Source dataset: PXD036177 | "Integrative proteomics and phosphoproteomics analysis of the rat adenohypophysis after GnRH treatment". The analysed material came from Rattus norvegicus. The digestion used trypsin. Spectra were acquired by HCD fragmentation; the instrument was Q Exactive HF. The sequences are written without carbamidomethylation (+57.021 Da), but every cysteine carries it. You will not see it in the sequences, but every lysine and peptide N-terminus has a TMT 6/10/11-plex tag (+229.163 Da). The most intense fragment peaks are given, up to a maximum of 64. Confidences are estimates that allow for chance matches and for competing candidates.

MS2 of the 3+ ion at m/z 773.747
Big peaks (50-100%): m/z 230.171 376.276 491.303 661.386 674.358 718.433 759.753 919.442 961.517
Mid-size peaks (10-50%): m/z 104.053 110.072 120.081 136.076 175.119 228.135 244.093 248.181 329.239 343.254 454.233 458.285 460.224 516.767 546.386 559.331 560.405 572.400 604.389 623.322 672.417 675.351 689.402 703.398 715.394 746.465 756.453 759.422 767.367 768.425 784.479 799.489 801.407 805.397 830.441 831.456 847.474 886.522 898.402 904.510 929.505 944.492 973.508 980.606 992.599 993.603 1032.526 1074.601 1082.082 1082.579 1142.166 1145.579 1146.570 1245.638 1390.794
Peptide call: EVTDMNLNVINEGGIDK (probable, 95%)
Modifications: only the fixed ones; Explained intensity: 53%; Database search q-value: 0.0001; Observed mass: 2318.219 Da
Fragment annotation: 376.28 y1 | 491.30 y2 | 604.39 y3 | 718.43 y5 | 847.47 y6 | 961.52 y7 | 1074.60 y8 | 458.29 b2 | 559.33 b3 | 674.36 b4 | 805.40 b5 | 919.44 b6 | 1032.53 b7 | 1146.57 b8 | 1245.64 b9 | 830.44 y6-NH3 | 944.49 y7-NH3 | 228.14 internal NL | 244.09 internal NE | 104.05 Imm-M | 230.17 tag ion